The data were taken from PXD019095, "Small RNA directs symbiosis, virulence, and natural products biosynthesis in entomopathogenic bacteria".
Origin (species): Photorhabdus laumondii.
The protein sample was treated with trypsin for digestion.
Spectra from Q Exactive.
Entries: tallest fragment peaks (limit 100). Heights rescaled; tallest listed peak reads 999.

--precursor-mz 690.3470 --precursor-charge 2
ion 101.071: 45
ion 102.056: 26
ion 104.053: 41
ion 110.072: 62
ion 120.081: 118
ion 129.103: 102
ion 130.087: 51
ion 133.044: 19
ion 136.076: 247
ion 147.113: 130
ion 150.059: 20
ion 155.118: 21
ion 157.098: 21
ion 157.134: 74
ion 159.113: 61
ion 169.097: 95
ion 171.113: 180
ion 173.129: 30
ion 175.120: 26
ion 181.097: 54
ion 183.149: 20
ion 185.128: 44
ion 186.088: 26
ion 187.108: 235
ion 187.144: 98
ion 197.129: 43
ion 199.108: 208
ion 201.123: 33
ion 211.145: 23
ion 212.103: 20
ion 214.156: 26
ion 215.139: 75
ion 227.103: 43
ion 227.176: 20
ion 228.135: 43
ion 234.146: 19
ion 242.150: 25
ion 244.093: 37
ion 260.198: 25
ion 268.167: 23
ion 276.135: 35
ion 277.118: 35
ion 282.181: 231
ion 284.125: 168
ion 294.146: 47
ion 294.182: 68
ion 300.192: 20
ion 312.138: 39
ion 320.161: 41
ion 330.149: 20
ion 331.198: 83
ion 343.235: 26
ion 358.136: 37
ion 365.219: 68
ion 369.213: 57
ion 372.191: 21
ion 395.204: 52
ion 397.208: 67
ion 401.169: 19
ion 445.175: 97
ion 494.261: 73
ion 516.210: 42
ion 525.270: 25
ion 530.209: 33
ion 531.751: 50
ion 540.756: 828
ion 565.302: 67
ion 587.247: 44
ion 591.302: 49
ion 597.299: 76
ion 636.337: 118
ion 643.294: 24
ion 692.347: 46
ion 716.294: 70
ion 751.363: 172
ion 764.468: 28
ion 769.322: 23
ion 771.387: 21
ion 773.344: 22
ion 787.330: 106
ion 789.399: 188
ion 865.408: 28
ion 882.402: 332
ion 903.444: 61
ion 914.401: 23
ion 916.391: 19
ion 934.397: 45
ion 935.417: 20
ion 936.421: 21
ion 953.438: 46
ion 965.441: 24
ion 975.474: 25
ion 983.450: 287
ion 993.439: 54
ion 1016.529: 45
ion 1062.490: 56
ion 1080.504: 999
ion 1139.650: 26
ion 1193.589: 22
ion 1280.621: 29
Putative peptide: VSIPTMDAAEAFK, high, 99%
PTMs: none; Formula: C61H98N14O20S; Calculated monoisotopic mass: 1378.6803 Da; Precursor mass error: -0.6 ppm; Explained intensity: 65%; Backbone bonds with an ion: 12 of 12; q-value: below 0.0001; Organism: Photorhabdus laumondii; Measured neutral mass: 1378.679 Da; Order not shown by the fragments: none
Assignments:
| m/z | ion |
|---|---|
| 147.113 | y1 |
| 294.182 | y2 |
| 365.219 | y3 |
| 494.261 | y4 |
| 565.302 | y5 |
| 636.337 | y6 |
| 751.363 | y7 |
| 882.402 | y8 |
| 983.450 | y9 |
| 1080.504 | y10 |
| 540.756 | y10²⁺ |
| 1193.589 | y11 |
| 597.299 | y11²⁺ |
| 1280.621 | y12 |
| 187.108 | b2 |
| 300.192 | b3 |
| 129.103 | y1-H2O |
| 130.087 | y1-NH3 |
| 965.441 | y9-H2O |
| 1062.490 | y10-H2O |
| 531.751 | y10-H2O²⁺ |
| 169.097 | b2-H2O |
| 282.181 | b3-H2O |
| 159.113 | a2 |
| 171.113 | internal PT-CO |
| 173.129 | internal SI-CO |
| 181.097 | internal PT-H2O |
| 183.149 | internal IP-CO |
| 199.108 | internal PT |
| 201.123 | internal SI |
| 211.145 | internal IP |
| 312.138 | internal PTM-H2O |
| 330.149 | internal PTM |
| 445.175 | internal PTMD |
| 516.210 | internal PTMDA |
| 587.247 | internal PTMDAA |
| 102.056 | E immonium |
| 104.053 | M immonium |
| 120.081 | F immonium |
Probably co-isolated: VGYINDQYVLNPTSDELK (3+), giving b2 157.098, y2 260.198, b3 320.161, y5 591.302, y6 692.347, y7 789.399, y8 903.444, b8 953.438, y9 1016.529